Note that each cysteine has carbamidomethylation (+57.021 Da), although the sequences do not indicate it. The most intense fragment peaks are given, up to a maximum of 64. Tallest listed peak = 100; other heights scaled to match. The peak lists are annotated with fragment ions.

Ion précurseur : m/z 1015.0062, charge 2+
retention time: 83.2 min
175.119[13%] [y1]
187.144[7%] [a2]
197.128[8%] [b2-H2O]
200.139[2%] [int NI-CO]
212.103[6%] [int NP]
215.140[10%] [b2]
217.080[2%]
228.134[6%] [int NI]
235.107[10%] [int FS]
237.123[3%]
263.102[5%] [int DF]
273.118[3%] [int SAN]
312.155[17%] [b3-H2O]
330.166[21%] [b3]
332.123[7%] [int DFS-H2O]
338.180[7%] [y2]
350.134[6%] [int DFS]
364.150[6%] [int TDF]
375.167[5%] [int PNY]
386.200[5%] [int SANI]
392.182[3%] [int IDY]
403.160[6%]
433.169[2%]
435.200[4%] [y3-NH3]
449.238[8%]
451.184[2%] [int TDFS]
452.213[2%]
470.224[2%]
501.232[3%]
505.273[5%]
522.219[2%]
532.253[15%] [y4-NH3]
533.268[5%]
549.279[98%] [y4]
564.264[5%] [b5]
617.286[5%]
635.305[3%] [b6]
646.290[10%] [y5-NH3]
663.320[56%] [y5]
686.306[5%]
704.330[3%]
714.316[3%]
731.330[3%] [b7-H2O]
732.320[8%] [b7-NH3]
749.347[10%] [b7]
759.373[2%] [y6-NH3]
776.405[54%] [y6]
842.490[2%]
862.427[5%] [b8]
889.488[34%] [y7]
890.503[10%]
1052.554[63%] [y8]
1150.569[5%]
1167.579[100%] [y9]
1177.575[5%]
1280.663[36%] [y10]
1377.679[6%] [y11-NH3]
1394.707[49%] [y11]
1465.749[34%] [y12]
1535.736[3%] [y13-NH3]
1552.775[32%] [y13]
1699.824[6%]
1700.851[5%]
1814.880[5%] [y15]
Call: LTDFSANIDYILNPNYR
Estimated confidence: very strong
PTMs: none; Elemental formula: C92H137N23O29; Calculated mass: 2027.9953 Da; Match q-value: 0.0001; Taxon: Dreissena polymorpha; Order not fixed by the main ion series: L1-T2, P14-N15

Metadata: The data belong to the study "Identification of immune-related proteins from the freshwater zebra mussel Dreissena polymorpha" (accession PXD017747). The sample was obtained from Dreissena polymorpha. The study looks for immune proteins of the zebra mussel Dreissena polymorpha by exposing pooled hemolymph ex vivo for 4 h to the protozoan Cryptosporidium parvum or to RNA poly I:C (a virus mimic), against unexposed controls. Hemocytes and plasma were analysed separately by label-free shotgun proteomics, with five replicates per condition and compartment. Proteins were digested with trypsin. Instrument for these spectra: Q Exactive HF.